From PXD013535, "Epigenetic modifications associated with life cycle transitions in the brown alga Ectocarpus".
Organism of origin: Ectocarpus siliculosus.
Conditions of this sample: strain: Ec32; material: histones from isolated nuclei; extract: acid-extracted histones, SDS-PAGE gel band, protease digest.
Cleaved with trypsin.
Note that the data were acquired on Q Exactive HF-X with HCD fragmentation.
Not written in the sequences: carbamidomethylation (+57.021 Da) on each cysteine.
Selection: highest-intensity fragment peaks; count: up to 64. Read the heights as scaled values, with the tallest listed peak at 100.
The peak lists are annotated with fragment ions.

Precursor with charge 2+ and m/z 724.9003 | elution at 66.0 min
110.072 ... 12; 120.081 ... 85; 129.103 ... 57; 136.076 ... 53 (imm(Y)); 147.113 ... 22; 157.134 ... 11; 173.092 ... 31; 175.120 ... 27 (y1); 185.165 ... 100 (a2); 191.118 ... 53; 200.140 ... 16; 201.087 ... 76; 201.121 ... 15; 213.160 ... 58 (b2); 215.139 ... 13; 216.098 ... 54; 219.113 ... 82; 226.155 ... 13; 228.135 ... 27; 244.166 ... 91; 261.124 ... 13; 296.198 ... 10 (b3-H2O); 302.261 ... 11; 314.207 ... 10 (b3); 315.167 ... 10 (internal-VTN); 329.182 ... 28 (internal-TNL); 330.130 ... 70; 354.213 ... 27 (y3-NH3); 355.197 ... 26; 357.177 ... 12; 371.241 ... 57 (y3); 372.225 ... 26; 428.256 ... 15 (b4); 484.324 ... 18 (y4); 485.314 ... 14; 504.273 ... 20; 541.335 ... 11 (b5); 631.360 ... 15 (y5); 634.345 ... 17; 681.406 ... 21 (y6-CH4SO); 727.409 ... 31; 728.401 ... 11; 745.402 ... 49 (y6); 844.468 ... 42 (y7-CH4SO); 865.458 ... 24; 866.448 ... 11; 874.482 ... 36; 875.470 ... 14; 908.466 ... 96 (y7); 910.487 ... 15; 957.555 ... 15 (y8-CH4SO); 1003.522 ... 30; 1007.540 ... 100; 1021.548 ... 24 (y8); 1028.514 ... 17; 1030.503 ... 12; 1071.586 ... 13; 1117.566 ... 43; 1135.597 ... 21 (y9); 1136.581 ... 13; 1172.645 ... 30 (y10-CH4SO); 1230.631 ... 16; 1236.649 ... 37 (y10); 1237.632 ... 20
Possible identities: {"LVTNLYNM[Oxidation]LPVR": 0.99}
Calculated mass: 1447.7857 Da | Error: +0.2 ppm | Protein match: Eukaryotic translation initiation factor 3 subunit M (Esi_0073_0140, D7G6E6) | Protein positions: 117-128 | Organism: Ectocarpus siliculosus | Measured neutral mass: 1447.786 Da
Further peaks fit a co-eluting peptide: FALNEFNQIQPK, 2+, precursor 724.88. Ions: y1 147.113, b2 219.113, y2 244.166, y3 372.225, y6 727.409, y7 874.482, y8 1003.522, y9 1117.566